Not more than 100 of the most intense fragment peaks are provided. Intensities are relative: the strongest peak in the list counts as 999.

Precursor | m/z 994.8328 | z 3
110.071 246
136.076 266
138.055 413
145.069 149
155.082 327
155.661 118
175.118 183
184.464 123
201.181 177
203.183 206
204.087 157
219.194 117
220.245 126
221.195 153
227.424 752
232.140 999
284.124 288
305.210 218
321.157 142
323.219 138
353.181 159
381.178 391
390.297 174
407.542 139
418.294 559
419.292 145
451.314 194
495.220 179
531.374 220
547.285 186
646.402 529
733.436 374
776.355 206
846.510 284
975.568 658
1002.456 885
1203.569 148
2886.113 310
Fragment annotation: int PG at 155.082, y1 at 175.118, y2 at 232.140, int PGE at 284.124, whole tag at 305.210, int EPPG at 381.178, a1 at 390.297, b1 at 418.294, b2 at 531.374, y5 at 547.285, b3 at 646.402, b4 at 733.436, y7 at 776.355, b5 at 846.510, b6 at 975.568, y9 at 1002.456
Sequence: [+304.2054]-LLDSLEPPGEPGPSSSIPENDTVDGR [fairly high, 90%]
Theoretical neutral mass: 2981.4772 Da
Bond coverage: 11 of 25
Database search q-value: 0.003
From protein: Trafficking from ER to golgi regulator (TFG, A0A452E1E7)
Order not shown by the fragments: P7-I17, P18-E19, N20-D21, T22-D24

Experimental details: This one is from Capra hircus. Sample details: strain: Anhui white goat; material: ovary; itraq mix: prepubertal and pubertal ovaries. The enzyme used for digestion was trypsin. These spectra were measured on Q Exactive HF.